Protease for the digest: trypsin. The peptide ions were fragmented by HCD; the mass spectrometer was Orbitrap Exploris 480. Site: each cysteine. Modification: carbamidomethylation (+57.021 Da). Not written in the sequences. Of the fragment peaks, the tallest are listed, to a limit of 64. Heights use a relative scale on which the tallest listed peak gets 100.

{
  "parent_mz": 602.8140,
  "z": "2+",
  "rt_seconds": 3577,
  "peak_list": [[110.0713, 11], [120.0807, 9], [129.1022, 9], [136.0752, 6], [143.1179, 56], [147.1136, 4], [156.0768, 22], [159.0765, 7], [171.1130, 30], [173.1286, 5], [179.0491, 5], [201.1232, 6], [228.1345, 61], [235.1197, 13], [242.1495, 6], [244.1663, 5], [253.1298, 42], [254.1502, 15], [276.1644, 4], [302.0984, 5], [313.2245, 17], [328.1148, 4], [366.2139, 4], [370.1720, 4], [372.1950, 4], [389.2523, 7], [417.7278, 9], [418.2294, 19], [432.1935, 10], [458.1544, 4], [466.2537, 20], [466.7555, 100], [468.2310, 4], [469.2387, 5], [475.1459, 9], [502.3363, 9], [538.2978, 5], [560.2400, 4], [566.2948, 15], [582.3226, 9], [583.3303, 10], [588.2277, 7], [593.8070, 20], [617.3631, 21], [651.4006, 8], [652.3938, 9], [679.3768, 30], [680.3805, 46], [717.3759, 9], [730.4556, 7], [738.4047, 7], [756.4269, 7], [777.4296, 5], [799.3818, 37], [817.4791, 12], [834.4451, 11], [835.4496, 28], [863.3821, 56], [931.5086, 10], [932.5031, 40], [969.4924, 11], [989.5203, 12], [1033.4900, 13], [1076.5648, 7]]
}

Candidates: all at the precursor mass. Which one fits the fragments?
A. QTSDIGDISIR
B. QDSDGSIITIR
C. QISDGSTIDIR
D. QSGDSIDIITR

The answer is D.

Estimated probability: 99%
Peaks accounted for: 466.7555 = y8^2+ | 932.5031 = y8 | 617.3631 = y5 | 593.8070 = prec-H2O^2+ | 817.4791 = y7 | 989.5203 = y9 | 502.3363 = y4 | 389.2523 = y3 | 730.4556 = y6 | 1076.5648 = y10 | 276.1644 = y2 | 458.1544 = b5-NH3